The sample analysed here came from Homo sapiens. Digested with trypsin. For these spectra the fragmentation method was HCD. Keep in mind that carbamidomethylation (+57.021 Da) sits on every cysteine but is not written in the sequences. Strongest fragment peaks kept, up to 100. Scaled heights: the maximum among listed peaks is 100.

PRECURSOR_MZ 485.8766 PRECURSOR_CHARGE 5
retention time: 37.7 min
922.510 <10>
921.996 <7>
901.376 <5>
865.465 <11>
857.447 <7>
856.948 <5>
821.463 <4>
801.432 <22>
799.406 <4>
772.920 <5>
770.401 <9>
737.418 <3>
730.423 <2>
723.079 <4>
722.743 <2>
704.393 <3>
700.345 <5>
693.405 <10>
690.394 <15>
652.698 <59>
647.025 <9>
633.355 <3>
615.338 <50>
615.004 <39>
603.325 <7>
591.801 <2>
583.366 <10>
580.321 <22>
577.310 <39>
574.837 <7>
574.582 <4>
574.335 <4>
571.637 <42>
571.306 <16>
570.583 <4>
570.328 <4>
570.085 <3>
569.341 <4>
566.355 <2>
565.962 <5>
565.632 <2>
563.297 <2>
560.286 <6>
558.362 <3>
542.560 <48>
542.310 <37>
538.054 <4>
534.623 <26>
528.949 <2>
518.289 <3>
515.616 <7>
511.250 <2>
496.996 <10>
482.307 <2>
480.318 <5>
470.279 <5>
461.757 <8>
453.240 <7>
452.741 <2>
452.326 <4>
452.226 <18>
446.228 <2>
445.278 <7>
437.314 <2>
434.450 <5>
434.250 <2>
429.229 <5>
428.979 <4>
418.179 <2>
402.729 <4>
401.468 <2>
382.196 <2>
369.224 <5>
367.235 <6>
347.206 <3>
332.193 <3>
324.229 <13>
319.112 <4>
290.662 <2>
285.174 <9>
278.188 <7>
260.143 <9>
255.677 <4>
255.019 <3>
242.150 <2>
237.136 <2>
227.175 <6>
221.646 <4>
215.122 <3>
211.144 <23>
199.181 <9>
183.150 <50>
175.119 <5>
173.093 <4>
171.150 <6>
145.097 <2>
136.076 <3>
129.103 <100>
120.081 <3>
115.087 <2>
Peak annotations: 136.076 is imm Y, 175.119 is y1, 260.143 is b2, 290.662 is y4²⁺, 324.229 is PIL internal, 347.206 is y5²⁺, 437.314 is PILL internal, 452.226 is y3, 452.326 is KPIL internal, 461.757 is y7²⁺, 470.279 is b4, 515.616 is y12³⁺, 534.623 is y13³⁺, 563.297 is y4-NH3, 577.310 is y14³⁺, 580.321 is y4, 583.366 is b5, 615.004 is y15³⁺, 615.338 is y15³⁺+i, 652.698 is y16³⁺, 690.394 is y17³⁺, 693.405 is y5, 704.393 is y11²⁺, 722.743 is y18³⁺, 723.079 is y18³⁺+i, 772.920 is y12²⁺, 801.432 is y13²⁺, 821.463 is y6, 856.948 is y14-NH3²⁺, 857.447 is y14-NH3²⁺+i, 865.465 is y14²⁺, 921.996 is y15²⁺, 922.510 is y7
Matches:
1. MKPILLQGHERSITQIKYNR (confident)
PTMs: none
Formula: C107H181N33O29S
Theoretical neutral mass: 2424.3424 Da
Precursor mass error: +1.7 ppm
Source protein: Eukaryotic translation initiation factor 3 subunit I (EIF3I, Q13347)
Position in protein: 1-20
Species: Homo sapiens